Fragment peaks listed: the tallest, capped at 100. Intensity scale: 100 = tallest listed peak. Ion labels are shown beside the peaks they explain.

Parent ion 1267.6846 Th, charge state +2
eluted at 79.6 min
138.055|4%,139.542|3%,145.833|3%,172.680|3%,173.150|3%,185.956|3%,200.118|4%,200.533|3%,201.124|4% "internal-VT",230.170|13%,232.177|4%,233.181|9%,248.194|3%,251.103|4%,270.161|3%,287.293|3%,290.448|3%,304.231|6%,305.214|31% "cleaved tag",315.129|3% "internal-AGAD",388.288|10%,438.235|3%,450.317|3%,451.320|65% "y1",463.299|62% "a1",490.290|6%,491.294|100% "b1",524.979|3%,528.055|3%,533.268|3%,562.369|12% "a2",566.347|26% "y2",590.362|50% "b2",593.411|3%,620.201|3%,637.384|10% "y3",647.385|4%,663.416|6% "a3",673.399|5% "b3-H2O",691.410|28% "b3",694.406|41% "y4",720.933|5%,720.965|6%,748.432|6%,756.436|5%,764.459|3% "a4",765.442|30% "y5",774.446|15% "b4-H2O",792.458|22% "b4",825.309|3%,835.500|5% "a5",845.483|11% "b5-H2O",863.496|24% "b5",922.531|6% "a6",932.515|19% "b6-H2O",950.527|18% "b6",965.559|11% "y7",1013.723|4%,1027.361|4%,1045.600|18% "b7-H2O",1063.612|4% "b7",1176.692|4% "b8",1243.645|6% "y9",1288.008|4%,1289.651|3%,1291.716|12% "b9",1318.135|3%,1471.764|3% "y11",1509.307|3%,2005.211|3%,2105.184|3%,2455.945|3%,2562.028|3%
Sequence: [TMTpro]-WVTTASLLDYDTVAGADK[TMTpro], confident
Modified residues: a TMTpro tag on the N-terminus and a TMTpro tag on K18 | Molecular formula: C102[13C]14H182N22[15N]4O36 | Precursor mass error: -0.6 ppm | Explained intensity: 79% | Bonds covered: 15 of 17 | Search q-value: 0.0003

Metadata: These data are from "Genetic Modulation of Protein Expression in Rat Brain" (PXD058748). Sampled organism(s): Rattus norvegicus. The sample: material: whole brain. Digested with trypsin. Instrument and fragmentation method: Orbitrap Fusion, HCD.